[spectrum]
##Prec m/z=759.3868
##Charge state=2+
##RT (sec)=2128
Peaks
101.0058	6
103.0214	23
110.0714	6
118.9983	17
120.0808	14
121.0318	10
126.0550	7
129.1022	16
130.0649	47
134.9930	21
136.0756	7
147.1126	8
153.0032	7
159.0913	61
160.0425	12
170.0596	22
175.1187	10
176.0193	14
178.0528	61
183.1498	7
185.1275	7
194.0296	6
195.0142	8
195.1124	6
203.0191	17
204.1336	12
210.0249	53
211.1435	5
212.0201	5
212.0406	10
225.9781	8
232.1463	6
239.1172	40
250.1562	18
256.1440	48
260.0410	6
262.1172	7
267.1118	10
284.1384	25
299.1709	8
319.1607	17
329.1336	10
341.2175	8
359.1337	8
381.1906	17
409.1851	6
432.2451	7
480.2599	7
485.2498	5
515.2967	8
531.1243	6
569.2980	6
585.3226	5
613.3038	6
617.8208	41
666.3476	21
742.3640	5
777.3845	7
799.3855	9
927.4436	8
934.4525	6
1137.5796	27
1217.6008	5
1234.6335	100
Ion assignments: 175.1187 (y(1) +R) | 485.2498 (y(3) +YF) | 613.3038 (y(4) +Q) | 799.3855 (y(5) +W) | 927.4436 (y(6) +Q) | 1137.5796 (y(8) +PL) | 569.2980 (y(8)++) | 1234.6335 (y(9) +P) | 617.8208 (y(9)++) | 666.3476 (y(10)++ +P) | 284.1384 (b(2) +WP) | 381.1906 (b(3) +P) | 1217.6008 (y(9)-NH3) | 256.1440 (a(2)) | 183.1498 (internal PL-CO) | 195.1124 (internal PP) | 211.1435 (internal PL) | 120.0808 (immonium F) | 136.0756 (immonium Y) | 159.0913 (immonium W)
Peptide matches:
1) WPPPLQWQYFR: 0.99
Modified residues: none
Elemental formula: C77H100N18O15
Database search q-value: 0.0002
Taxon: Mus musculus
Neutral mass: 1516.759 Da
Residues the ladder does not order: P4-L5, Y9-F10

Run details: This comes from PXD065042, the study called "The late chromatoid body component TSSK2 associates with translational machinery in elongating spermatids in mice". The sample analysed here came from Mus musculus. The sample: strain: C57BL/6; material: testis lysate; treatment: anti-TSSK2 immunoprecipitation; extract: co-immunoprecipitation on Protein G beads. Protein cleavage by trypsin. How were the spectra acquired? On Q Exactive HF, using HCD.